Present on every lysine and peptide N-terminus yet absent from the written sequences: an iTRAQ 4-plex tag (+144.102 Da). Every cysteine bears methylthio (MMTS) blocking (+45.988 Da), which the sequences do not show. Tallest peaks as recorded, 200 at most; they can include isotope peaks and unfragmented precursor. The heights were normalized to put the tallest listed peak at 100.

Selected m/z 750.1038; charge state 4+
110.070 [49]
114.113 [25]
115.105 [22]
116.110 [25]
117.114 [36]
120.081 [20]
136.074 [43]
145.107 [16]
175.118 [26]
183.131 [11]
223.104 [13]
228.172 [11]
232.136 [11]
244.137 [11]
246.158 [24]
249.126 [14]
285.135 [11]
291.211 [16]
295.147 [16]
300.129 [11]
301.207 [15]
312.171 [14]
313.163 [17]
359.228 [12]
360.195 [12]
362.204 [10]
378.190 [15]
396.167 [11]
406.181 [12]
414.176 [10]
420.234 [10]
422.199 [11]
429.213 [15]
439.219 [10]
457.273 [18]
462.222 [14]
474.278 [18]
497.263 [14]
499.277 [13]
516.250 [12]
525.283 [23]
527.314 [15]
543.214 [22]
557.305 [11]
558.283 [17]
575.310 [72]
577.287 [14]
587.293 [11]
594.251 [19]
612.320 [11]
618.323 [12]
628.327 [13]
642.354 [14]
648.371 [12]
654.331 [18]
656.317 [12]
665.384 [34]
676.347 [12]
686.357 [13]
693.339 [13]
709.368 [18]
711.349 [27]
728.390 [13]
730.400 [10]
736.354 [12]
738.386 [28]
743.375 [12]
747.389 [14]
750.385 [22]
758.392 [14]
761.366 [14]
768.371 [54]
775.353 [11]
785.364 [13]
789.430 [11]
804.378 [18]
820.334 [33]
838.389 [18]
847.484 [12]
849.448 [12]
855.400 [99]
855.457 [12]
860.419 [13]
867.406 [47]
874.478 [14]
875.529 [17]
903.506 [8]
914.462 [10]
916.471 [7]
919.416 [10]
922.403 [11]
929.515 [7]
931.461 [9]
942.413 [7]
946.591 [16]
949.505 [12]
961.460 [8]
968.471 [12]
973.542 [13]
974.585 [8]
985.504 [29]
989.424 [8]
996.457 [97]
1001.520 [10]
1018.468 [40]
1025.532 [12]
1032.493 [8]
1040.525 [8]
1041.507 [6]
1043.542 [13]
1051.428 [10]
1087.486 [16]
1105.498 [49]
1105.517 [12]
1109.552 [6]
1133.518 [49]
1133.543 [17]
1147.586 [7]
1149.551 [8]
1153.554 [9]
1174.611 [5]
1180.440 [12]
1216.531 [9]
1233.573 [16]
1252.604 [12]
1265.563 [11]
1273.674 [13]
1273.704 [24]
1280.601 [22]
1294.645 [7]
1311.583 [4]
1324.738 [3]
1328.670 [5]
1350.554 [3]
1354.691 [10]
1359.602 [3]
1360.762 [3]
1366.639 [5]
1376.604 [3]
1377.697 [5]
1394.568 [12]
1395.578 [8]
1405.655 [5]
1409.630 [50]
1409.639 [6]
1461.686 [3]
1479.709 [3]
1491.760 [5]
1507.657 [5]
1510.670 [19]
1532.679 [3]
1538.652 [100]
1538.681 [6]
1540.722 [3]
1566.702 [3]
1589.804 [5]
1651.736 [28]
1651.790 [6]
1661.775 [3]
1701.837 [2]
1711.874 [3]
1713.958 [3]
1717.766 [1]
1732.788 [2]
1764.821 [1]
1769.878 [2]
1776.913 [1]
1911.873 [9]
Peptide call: TLTDYEEHFEEIIQSYSGGENVHR (prob. 99%)
PTMs: only the fixed ones; Formula: C128[13C]3H193N34[15N]O46; Explained intensity: 50%; Backbone bonds with an ion: 20 of 23; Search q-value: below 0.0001; Precursor neutral mass: 2996.386 Da; Stretches of unproven order: L2-D4, N21-V22
What each peak is:
y1: 175.118
y2: 312.171
y4: 525.283
y5: 654.331
y6: 711.349
y7: 768.371
y8: 855.400
y9: 1018.468
y10: 1105.498
y11: 1233.573
y23^2: 1376.604
b1: 246.158
b4: 575.310
b5: 738.386
b6: 867.406
b7: 996.457
b8: 1133.518
b9: 1280.601
b10: 1409.630
b11: 1538.652
b12: 1651.736
b13: 1764.821
y2-17: 295.147
y6-18: 693.339
y8-17: 838.389
y10-18: 1087.486
y11-17: 1216.531
y22-17^2: 1311.583
b4-18: 557.305
a7: 968.471
a8: 1105.517
a11: 1510.670
internal HF: 285.135
internal EHF-18: 396.167
internal EHF: 414.176
internal EEHF: 543.214
Imm-H: 110.070
Imm-F: 120.081
Imm-Y: 136.074
tag ion: 145.107
reporter ion: 114.113
reporter ion: 115.105
reporter ion: 116.110
reporter ion: 117.114

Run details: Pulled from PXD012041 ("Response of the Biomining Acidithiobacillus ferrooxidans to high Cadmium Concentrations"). Organism of origin: Acidithiobacillus ferrooxidans ATCC 53993. Recorded for this sample: strain: ATCC 53993; material: cells; itraq mix: control (114), adapted to 100 mM CdSO4 (115), 60 min shock in 75 mM CdSO4 (116). Digest: trypsin. What were the spectra measured on? TripleTOF 5600.